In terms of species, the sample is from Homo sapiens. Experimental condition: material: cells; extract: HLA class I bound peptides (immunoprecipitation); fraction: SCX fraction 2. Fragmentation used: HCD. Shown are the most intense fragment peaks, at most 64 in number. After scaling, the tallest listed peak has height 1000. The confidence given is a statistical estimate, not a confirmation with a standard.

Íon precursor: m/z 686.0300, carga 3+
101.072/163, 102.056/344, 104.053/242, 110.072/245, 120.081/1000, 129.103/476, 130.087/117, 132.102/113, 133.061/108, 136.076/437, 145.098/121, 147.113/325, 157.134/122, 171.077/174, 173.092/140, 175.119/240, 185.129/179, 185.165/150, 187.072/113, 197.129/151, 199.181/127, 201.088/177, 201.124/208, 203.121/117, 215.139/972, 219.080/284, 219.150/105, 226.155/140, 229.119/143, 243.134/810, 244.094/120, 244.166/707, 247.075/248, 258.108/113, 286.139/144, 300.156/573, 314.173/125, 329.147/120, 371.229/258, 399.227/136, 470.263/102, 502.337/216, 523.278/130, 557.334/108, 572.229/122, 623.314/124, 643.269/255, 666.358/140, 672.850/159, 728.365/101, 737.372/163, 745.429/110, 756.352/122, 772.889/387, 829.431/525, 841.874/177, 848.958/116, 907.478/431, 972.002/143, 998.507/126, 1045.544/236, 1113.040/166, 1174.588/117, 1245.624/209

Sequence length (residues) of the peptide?
It has 18 residues.

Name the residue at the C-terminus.
Arginine (R)

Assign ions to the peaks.
101.072 = immonium Q; 102.056 = immonium E; 110.072 = immonium H; 136.076 = immonium Y; 157.134 = int. LA-CO; 173.092 = int. AE-CO; 175.119 = y1; 185.129 = int. LA; 187.072 = int. EG; 201.088 = int. AE; 201.124 = int. EV-CO; 215.139 = a2; 229.119 = int. EV; 243.134 = b2; 244.094 = int. QD; 286.139 = int. EGV; 300.156 = b3; 314.173 = int. LAE; 371.229 = a4; 399.227 = b4; 502.337 = y4; 523.278 = y8(2+); 623.314 = y10(2+); 672.850 = y11(2+); 728.365 = y12-H2O(2+); 737.372 = y12(2+); 745.429 = y6; 772.889 = y13(2+); 829.431 = y14(2+); 907.478 = y16(2+); 972.002 = y17(2+); 1045.544 = y8; 1174.588 = y9; 1245.624 = y10

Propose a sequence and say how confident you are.
LEGVLAEVAQ[Deamidated]HYQDTLIR
ID confidence: 99%

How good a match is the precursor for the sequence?
That is an error of +2.2 ppm, since the calculated m/z is 686.0285.